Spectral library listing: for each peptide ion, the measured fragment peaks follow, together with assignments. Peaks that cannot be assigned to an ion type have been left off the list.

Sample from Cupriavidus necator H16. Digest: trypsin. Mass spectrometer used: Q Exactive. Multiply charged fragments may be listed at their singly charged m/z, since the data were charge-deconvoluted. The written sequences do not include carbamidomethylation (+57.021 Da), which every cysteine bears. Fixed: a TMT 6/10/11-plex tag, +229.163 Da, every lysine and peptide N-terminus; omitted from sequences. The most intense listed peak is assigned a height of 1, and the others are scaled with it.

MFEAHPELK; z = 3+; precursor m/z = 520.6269
BEGIN PEAKS
102.056 0.030 [imm(E)]
110.072 1.000 [imm(H)]
120.082 0.037 [imm(F)]
181.109 0.037 [int AH-CO]
199.109 0.194 [int PE-CO]
209.104 0.044 [int AH]
227.104 0.176 [int PE]
230.172 0.255 [whole tag]
235.120 0.017 [int HP]
333.217 0.046 [a1]
340.188 0.023 [int PEL]
361.212 0.158 [b1]
376.277 0.283 [y1]
480.287 0.039 [a2]
489.362 0.435 [y2]
508.281 0.132 [b2]
600.394 0.062 [y3-H2O]
609.329 0.121 [a3]
618.404 0.294 [y3]
637.323 0.656 [b3]
680.365 0.128 [a4]
697.447 0.024 [y4-H2O]
708.361 0.562 [b4]
715.457 0.577 [y4]
817.427 0.156 [a5]
834.508 0.030 [y5-H2O]
845.420 0.135 [b5]
1043.524 0.021 [a7]
1071.519 0.033 [b7]
1559.871 0.046 [precursor]
END PEAKS
Confidence: firm